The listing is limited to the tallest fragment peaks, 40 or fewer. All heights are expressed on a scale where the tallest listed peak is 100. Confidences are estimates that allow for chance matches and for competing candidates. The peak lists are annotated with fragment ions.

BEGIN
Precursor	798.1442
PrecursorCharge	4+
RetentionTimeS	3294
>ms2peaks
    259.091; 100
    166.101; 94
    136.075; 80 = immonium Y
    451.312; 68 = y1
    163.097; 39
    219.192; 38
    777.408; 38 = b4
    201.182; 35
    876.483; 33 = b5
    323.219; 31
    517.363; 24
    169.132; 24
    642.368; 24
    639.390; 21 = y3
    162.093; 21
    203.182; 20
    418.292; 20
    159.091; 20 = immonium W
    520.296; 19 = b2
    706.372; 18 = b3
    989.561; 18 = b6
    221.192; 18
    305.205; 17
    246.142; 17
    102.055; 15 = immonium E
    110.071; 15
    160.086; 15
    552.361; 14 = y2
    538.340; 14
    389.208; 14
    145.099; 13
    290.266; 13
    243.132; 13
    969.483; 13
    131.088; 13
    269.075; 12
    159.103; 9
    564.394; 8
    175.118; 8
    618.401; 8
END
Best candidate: [+304.2054]-SQWAVIEDQPVFC[+45.9877]FTTNAYSTK[+304.2054] - 90%
Modified residues: an iTRAQ 8-plex tag on the N-terminus, methylthio (MMTS) blocking on C13 and an iTRAQ 8-plex tag on K22
Calculated monoisotopic mass: 3188.5772 Da
Error: -9.2 ppm
Intensity explained: 33%
Backbone bonds with an ion: 8 of 21
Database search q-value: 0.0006
Measured neutral mass: 3188.548 Da

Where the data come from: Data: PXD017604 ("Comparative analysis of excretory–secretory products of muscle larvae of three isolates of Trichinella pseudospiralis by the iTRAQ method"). The sample was taken from Trichinella pseudospiralis. Recorded for this sample: material: excretory-secretory products of muscle larvae; time: muscle larva stage; isolates mixed: USA, Australia, Russia (2 channels each). Digestion enzyme: trypsin. MS/MS acquired on Q Exactive.